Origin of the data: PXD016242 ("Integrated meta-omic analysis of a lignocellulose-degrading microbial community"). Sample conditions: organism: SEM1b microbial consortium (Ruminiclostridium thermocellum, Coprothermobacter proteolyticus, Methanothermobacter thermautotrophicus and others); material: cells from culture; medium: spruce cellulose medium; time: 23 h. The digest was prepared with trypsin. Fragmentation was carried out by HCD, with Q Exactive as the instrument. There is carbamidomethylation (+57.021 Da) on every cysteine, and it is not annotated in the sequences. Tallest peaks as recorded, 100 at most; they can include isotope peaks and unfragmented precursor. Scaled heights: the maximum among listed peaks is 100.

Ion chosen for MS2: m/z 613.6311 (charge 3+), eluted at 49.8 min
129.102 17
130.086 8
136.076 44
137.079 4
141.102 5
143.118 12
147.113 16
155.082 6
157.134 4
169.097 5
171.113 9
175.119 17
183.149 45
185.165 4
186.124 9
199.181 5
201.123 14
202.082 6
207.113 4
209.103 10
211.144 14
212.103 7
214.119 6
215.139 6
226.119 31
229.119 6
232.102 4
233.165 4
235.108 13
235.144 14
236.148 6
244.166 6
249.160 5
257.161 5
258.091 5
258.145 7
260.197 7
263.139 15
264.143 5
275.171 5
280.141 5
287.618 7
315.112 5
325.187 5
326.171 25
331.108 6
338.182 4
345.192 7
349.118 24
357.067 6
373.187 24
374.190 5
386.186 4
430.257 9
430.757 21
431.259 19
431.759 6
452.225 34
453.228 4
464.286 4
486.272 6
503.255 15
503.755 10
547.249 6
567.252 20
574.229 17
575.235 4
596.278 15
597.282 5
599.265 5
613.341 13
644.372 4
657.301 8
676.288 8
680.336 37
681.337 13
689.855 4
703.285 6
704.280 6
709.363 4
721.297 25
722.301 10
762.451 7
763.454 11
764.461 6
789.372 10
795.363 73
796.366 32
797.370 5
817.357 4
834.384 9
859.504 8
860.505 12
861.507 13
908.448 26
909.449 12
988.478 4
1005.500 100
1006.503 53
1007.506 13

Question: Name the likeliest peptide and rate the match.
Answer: NSM[+15.9949]PQFLPIDIDNYR [99%]

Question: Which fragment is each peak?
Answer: 136.076 imm(Y), 137.079 imm(Y) isotope, 175.119 y1, 183.149 int. LP-CO, 201.123 int. ID-CO, 202.082 b2, 211.144 int. LP, 226.119 int. PQ, 229.119 int. ID, 326.171 int. PID, 331.108 b3-H2O, 338.182 y2, 349.118 b3, 373.187 int. PQF, 374.190 int. PQF isotope, 452.225 y3, 453.228 y3 isotope, 486.272 int. PQFL, 503.255 y8 2+, 503.755 y8 2+ isotope, 567.252 y4, 574.229 b5, 575.235 b5 isotope, 657.301 b6-CH4SO, 680.336 y5, 681.337 y5 isotope, 703.285 b6-H2O, 721.297 b6, 722.301 b6 isotope, 795.363 y6, 796.366 y6 isotope, 797.370 y6 2nd isotope, 817.357 b7-NH3, 834.384 b7, 908.448 y7, 909.449 y7 isotope, 988.478 y8-NH3, 1005.500 y8, 1006.503 y8 isotope, 1007.506 y8 2nd isotope

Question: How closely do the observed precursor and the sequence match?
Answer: The calculated m/z is 613.6296, so the error is +2.5 ppm.

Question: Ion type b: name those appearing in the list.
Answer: b2, b3, b5, b6 and b7.

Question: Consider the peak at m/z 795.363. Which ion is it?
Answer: m/z 795.363 corresponds to y6, i.e. the last 6 residues (DIDNYR), charge 1+.

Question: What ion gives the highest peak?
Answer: m/z 1005.500 is labelled y8, which refers to the last 8 residues (PIDIDNYR), charge 1+.